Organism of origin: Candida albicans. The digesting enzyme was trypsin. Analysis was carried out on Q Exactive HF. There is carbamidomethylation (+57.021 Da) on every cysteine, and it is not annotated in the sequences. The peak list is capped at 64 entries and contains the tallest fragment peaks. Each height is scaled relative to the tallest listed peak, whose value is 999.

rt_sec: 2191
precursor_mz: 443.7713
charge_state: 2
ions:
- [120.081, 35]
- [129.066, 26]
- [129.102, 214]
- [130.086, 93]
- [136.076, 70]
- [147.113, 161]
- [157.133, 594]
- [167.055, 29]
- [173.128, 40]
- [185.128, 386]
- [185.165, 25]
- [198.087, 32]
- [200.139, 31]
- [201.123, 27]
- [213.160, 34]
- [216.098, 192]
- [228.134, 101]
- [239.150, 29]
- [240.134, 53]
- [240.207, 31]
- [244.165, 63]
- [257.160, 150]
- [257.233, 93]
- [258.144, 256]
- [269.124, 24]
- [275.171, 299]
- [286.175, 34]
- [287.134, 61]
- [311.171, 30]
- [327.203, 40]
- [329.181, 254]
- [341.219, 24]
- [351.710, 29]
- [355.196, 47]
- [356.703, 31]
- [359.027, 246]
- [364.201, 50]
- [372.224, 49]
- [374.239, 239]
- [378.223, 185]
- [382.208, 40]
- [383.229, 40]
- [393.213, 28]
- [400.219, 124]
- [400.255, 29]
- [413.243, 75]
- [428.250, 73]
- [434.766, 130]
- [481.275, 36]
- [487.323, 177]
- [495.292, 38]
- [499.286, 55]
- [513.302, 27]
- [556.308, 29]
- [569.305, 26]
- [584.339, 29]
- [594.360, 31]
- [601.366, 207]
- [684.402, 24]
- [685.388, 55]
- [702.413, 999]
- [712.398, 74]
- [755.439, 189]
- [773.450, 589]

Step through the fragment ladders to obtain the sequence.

From precursor m/z 443.7713 and charge 2+, the neutral mass comes to 885.528 Da.

From a start of water plus a proton (19.018), the y ions read from the C-terminal end:
y1 147.113: +128.095 = K
y2 275.171: +128.058 = Q
y3 374.239: +99.068 = V
y4 487.323: +113.084 = L/I
y5 601.366: +114.043 = N
y6 702.413: +101.047 = T
y7 773.450: +71.037 = A
Remainder from the last y ion to MH+: 113.09 = L/I

Here is the b series, read from the N-terminus and starting from a proton (1.007):
b2 185.128: +184.121 = maybe A + L/I; order not shown
b3 286.175: +101.047 = T
b4 400.219: +114.044 = N
b5 513.302: +113.083 = L/I
Gap between the last b ion and the whole peptide (MH+, less water): 355.22 = a gap that this step does not resolve

The match is the peptide LATNLVQK. Its calculated mass is 885.528 Da. The ladders do not distinguish L from I.

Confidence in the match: firm, 99%
Marked peaks:
y1+ 147.113
y2+ 275.171
y3+ 374.239
y4+ 487.323
y4++ 244.165
y5+ 601.366
y6+ 702.413
y6++ 351.710
y7+ 773.450
b2+ 185.128
b3+ 286.175
b4+ 400.219
b5+ 513.302
y1-H2O+ 129.102
y1-NH3+ 130.086
y2-H2O+ 257.160
y2-NH3+ 258.144
y5-NH3+ 584.339
y6-H2O+ 684.402
y6-NH3+ 685.388
y7-H2O+ 755.439
y7-H2O++ 378.223
b4-H2O+ 382.208
b5-H2O+ 495.292
b6-H2O+ 594.360
a2+ 157.133
a4+ 372.224
p-H2O++ 434.766
internal-LV-CO 185.165
internal-TN-H2O 198.087
internal-NL-CO 200.139
internal-LV 213.160
internal-TN 216.098
internal-NL 228.134
internal-ATN-H2O 269.124
internal-ATN 287.134
internal-TNL-H2O 311.171
internal-NLV 327.203
internal-TNL 329.181
internal-LVQ 341.219
internal-TNLV 428.250